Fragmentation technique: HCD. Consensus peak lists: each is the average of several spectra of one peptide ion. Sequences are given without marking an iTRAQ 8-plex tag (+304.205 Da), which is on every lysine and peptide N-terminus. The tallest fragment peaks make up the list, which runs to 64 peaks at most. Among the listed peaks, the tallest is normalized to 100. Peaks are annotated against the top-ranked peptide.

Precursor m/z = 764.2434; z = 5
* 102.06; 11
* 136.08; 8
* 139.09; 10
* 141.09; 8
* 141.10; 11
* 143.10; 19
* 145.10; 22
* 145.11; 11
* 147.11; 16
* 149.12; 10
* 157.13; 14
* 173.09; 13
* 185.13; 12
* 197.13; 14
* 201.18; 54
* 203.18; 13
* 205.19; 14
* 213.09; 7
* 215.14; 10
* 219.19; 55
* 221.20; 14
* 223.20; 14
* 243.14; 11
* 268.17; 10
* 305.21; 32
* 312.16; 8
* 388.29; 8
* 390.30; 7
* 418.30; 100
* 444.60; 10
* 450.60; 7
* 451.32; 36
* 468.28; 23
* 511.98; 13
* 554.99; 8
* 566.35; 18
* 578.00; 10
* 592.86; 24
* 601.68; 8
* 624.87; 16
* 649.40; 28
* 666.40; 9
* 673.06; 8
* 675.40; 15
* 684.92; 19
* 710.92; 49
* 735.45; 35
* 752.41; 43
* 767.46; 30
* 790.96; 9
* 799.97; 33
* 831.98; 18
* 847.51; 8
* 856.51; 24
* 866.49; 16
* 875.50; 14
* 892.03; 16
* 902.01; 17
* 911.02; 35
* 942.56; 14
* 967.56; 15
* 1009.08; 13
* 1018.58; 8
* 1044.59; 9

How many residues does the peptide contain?
Residues: 25.

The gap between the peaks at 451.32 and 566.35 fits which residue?
The gap is 115.03, which matches aspartate (D), residue mass 115.03.

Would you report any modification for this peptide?
No.

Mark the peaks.
451.32: y1 +K
566.35: y2 +D
752.41: y4 +GE
592.86: y5²⁺ +K
649.40: y6²⁺ +L
684.92: y7²⁺ +A
735.45: y8²⁺ +T
799.97: y9²⁺ +E
856.51: y10²⁺ +L
892.03: y11²⁺ +A
942.56: y12²⁺ +T
666.40: y13³⁺ +L
418.30: b1 +L
624.87: b6²⁺
675.40: b7²⁺ +T
710.92: b8²⁺ +A
767.46: b9²⁺ +I
831.98: b10²⁺ +E
875.50: b11²⁺ +S
911.02: b12²⁺ +A
967.56: b13²⁺ +L
790.96: y9-H2O²⁺
847.51: y10-H2O²⁺
866.49: b11-H2O²⁺
902.01: b12-H2O²⁺
1009.08: b14-H2O²⁺
1044.59: b15-H2O²⁺
390.30: a1
145.10: TA-CO internal
157.13: AI-CO internal
173.09: TA internal
185.13: AI internal
197.13: LT-H2O internal
215.14: LT internal
243.14: IE internal
102.06: imm E
305.21: whole tag

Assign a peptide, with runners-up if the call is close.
{"LPADDKTAIESALTALETALKGEDK": "99%"}

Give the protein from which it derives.
Chaperone protein DnaK (dnaK, P0A6Y8), residues 557 to 581.

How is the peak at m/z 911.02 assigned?
The peak at m/z 911.02 comes from b12²⁺, that is, the first 12 residues (LPADDKTAIESA), charge 2+.